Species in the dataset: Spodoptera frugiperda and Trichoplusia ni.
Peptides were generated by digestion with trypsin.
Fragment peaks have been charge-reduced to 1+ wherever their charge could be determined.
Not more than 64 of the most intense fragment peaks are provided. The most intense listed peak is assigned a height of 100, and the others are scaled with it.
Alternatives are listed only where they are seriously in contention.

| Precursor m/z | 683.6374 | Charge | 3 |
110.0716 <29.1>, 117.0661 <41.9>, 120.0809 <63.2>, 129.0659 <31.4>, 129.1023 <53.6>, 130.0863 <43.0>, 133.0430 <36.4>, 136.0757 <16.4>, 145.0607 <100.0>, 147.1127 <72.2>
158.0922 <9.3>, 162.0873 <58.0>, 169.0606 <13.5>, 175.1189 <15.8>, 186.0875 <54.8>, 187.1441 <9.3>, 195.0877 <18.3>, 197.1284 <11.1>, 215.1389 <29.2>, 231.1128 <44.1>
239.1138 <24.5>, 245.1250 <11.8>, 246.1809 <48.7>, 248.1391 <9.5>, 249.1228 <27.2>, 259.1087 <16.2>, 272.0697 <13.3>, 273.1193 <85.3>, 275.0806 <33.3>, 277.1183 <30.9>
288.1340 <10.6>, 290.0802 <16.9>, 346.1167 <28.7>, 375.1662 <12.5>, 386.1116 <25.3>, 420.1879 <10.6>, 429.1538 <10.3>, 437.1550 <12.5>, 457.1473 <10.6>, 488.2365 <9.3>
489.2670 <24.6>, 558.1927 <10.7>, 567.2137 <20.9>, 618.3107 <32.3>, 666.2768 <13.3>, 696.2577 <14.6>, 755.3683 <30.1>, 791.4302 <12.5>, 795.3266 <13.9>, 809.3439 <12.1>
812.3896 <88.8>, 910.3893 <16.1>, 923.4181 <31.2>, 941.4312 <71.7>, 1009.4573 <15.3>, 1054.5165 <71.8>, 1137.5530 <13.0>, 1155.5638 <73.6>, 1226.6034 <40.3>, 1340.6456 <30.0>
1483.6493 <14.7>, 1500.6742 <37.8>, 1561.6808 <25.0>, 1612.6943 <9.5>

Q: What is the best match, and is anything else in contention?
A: SGQFEC(+57.02)NATLEGHENEVK 99%

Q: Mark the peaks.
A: 110.0716: imm. H, 117.0661: a2, 120.0809: imm. F, 129.1023: y1-H2O, 130.0863: y1-NH3, 133.0430: imm. C(cam), 145.0607: b2, 147.1127: y1, 158.0922: internal-GQ-CO, 186.0875: internal-GQ, 187.1441: internal-TL-CO, 195.0877: internal-GH, 197.1284: internal-TL-H2O, 215.1389: internal-TL, 245.1250: a3, 246.1809: y2, 249.1228: internal-FE-CO, 259.1087: internal-FE-H2O, 272.0697: internal-EC(+57.02)-H2O, 273.1193: b3, 275.0806: internal-C(+57.02)N, 277.1183: internal-FE, 290.0802: internal-EC(+57.02), 346.1167: internal-C(+57.02)NA, 420.1879: b4, 489.2670: y4, 618.3107: y5, 755.3683: y6, 812.3896: y7, 923.4181: y8-H2O, 941.4312: y8, 1054.5165: y9, 1137.5530: y10-H2O, 1155.5638: y10, 1226.6034: y11, 1340.6456: y12, 1483.6493: y13-NH3, 1500.6742: y13, 1612.6943: y14-NH3

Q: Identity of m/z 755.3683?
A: m/z 755.3683: y6, the last 6 residues (HENEVK), charge 1+.

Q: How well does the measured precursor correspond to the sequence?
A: The expected m/z is 683.6375, making the error -0.1 ppm.

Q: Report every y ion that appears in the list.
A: y1, y2, y4, y5, y6, y7, y8, y9, y10, y11, y12 and y13.

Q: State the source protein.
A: Probable cytosolic iron-sulfur protein assembly protein Ciao1 (LOC118266746, A0A2H1WFC0, Spodoptera frugiperda), residues 90 to 107.